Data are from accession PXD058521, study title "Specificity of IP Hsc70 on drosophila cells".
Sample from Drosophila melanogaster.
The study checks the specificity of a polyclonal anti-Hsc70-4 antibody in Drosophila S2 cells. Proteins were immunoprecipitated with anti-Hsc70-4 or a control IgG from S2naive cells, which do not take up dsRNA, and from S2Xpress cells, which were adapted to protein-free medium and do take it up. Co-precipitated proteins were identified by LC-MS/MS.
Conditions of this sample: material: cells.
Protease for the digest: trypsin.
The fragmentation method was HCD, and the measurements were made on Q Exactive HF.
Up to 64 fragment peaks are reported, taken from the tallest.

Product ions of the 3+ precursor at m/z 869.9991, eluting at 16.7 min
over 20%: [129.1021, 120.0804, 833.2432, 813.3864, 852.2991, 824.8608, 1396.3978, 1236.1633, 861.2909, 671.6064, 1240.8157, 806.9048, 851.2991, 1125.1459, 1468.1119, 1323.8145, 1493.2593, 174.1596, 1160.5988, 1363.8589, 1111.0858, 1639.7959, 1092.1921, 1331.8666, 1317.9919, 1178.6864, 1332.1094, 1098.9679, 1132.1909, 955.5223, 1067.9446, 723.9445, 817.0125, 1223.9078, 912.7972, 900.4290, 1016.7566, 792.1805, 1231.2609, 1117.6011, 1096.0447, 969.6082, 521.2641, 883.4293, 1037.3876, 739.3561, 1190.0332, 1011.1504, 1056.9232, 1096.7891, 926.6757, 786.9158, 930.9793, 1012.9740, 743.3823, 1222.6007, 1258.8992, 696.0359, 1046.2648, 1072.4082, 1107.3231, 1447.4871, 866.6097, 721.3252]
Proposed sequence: unknown
Measured neutral mass: 2606.975 Da